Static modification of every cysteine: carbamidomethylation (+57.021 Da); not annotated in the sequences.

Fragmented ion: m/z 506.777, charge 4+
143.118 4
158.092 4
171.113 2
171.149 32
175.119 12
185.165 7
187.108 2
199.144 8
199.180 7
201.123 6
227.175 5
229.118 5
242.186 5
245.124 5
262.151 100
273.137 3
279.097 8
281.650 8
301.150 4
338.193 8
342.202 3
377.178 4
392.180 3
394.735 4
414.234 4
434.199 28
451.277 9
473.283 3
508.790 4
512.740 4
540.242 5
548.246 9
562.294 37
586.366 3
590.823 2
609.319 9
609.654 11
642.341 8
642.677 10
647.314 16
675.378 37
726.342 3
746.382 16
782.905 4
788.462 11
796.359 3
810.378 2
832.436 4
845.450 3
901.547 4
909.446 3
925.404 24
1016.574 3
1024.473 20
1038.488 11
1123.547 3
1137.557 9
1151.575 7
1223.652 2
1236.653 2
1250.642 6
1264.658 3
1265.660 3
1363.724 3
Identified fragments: y1 +R at 175.119 | y2 +S at 262.151 | y3 +D at 377.178 | y4 +G at 434.199 | y5 +K at 562.294 | y5(2+) at 281.650 | y6 +L at 675.378 | y6(2+) at 338.193 | y7 +L at 788.462 | y7(2+) at 394.735 | y8 +L at 901.547 | y8(2+) at 451.277 | y9 +D at 1016.574 | y9(2+) at 508.790 | y15(3+) at 609.319 | y16(3+) +V at 642.341 | b2 +VV at 199.144 | b6 at 746.382 | b7 +V at 845.450 | b9 +YD at 1123.547 | y1-17 at 158.092 | y2-17 at 245.124 | y5-17(2+) at 273.137 | a2 at 171.149 | LL-28 internal at 199.180 | VE-28 internal at 201.123 | LL internal at 227.175 | VE internal at 229.118 | LK internal at 242.186 | YD internal at 279.097 | KGD internal at 301.150 | DLL internal at 342.202 | YDL internal at 392.180 | LKGD internal at 414.234 | ERFD internal at 548.246 | y15(3+) iso1 at 609.654 | y16(3+) iso1 at 642.677
Proposed peptide: VVERFDVYDLLLKGDSR
Estimated confidence: 99%
Modified residues: none
Elemental formula: C91H146N24O28
Theoretical neutral mass: 2023.0738 Da
Bond coverage: 13 of 16
Protein: Periplasmic protein involved in polysaccharide export (VSAL_I0277, B6EPI2)
Location: 241-257
Order taken from the database: E3-D6

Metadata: Species sampled: Aliivibrio salmonicida LFI1238. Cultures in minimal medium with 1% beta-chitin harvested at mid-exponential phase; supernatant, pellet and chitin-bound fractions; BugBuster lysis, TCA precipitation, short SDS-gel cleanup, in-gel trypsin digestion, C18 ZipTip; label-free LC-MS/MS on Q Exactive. Recorded for this sample: strain: LFI1238; medium: minimal medium with 1% beta-chitin as sole carbon source; time: mid-exponential phase. The digest was prepared with trypsin. For these measurements the instrument was Q Exactive and fragmentation was done by HCD.